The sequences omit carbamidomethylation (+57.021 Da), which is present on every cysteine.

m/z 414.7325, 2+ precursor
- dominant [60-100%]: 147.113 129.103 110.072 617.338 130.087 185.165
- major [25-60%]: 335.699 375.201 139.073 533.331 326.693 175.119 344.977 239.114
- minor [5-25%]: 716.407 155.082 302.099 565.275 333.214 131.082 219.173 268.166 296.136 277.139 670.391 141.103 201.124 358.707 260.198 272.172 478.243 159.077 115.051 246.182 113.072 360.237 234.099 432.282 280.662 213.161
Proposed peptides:
1) GTHTVSVK - firm
Modifications: none | Molecular formula: C35H61N11O12 | Precursor mass error: +0.4 ppm | Explained intensity: 54% | Bonds covered: 6 of 7 | Protein: Filamin-A (FLNA, P21333) | Location: 2208-2215 | Protein's organism: Homo sapiens | Neutral mass: 827.450 Da | Specificity: one end was not made by the enzyme
Ions assigned: y1 +K = 147.113, y2 +V = 246.182, y3 +S = 333.214, y4 +V = 432.282, y5 +T = 533.331, y6 +H = 670.391, y6^2 = 335.699, b2 +GT = 159.077, b3 +H = 296.136, y1-H2O = 129.103, y1-NH3 = 130.087, y6-H2O^2 = 326.693, b5-H2O = 478.243, b6-H2O = 565.275, a2 = 131.082, int(TV) = 201.124, int(TH) = 239.114, imm. H = 110.072

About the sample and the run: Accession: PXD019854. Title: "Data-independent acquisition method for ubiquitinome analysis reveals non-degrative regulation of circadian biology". The sample material stems from Homo sapiens. Sample details: strain: U2OS; material: cells; treatment: MG132 (proteasome inhibitor); dose: 10 µM; time: 4 h; medium: DMEM with 10% fetal bovine serum; extract: diGly (K-ε-GG) antibody enrichment; fraction: pool P2. Proteolysis was carried out with trypsin. How were the spectra acquired? On Q Exactive, using HCD.